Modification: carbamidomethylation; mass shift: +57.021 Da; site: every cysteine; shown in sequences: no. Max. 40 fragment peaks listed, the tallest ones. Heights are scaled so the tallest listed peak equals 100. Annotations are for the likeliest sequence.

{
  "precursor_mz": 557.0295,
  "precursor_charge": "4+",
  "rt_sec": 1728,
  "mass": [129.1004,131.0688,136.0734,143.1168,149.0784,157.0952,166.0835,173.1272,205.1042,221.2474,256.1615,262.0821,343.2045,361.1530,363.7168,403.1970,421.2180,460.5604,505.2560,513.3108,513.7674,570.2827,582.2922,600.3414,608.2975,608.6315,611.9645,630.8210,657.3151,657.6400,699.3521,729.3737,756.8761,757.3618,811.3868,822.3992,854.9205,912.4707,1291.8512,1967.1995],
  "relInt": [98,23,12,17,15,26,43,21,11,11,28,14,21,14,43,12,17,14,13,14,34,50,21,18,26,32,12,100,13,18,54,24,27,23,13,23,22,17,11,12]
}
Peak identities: {"y(5)": 513.3108, "y(7)^2+ +GR": 363.7168, "y(11)^2+": 513.7674, "y(12)^2+ +H": 582.2922, "y(13)^2+ +P": 630.8210, "y(14)^2+ +H": 699.3521, "y(17)^2+ +PVD": 854.9205, "y(17)^3+": 570.2827, "y(18)^3+ +N": 608.2975, "y(19)^3+ +M[Oxidation]": 657.3151, "b(2) +GV": 157.0952, "b(3) +V": 256.1615, "b(4) +M[Oxidation]": 403.1970, "y(11)-NH3^2+": 505.2560, "a(2)": 129.1004, "internal-M[Oxidation]N": 262.0821, "y(18)^3+ isotope": 608.6315}
Top candidate: GVVM[Oxidation]NPVDHPHGGGEGRAPIGR
Confidence: 0.99
Alternative assignments: -
Mods: oxidation on M4
Theoretical neutral mass: 2224.0920 Da
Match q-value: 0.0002
Order not fixed by the main ion series: G1-V2, P6-D8, G12-E15, G16-R17, A18-R22

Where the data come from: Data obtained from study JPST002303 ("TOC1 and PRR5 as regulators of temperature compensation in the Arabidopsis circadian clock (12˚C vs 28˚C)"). The sample was sourced from Arabidopsis thaliana. Peptides were produced with trypsin as the protease. Acquisition: HCD on Orbitrap Exploris 480.